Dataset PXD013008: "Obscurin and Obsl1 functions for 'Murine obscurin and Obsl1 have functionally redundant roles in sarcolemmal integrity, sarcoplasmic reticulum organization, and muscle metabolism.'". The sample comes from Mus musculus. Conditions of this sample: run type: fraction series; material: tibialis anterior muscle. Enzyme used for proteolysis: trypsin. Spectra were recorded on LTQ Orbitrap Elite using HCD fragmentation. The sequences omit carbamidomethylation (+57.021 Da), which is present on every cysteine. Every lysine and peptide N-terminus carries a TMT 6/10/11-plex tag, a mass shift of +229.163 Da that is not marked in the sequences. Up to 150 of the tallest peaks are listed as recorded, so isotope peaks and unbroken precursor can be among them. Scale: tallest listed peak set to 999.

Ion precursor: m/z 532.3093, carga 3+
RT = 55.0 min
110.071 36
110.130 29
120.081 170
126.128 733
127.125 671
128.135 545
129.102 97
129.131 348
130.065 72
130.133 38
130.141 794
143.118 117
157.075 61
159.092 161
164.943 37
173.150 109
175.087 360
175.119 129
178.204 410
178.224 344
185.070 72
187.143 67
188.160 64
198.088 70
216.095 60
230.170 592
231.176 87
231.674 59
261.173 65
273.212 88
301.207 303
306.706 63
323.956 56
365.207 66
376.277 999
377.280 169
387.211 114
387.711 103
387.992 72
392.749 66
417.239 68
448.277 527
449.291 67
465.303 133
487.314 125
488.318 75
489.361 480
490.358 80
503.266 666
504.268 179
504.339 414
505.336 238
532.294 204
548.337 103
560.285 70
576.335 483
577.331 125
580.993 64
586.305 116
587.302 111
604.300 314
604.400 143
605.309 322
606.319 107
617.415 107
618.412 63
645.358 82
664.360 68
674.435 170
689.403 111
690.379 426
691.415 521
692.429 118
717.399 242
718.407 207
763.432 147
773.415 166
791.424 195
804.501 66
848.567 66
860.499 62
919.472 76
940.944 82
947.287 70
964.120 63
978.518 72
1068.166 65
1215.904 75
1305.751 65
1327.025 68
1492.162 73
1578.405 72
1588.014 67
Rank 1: AFQNTLSDLK
Reliability: 90%
Lower-ranked matches: none in contention
Share of listed intensity explained: 50%
Observed mass: 1593.906 Da
Interpreted peaks: [(376.277, "y1"), (489.361, "y2"), (691.415, "y4"), (804.501, "y5"), (301.207, "b1"), (448.277, "b2"), (576.335, "b3"), (690.379, "b4"), (791.424, "b5"), (773.415, "b5-H2O"), (273.212, "a1"), (548.337, "a3"), (763.432, "a5"), (120.081, "imm F"), (230.170, "intact tag"), (126.128, "reporter"), (127.125, "reporter"), (128.135, "reporter"), (129.131, "reporter"), (130.133, "reporter"), (130.141, "reporter"), (231.176, "intact tag 13C"), (377.280, "y1 13C")]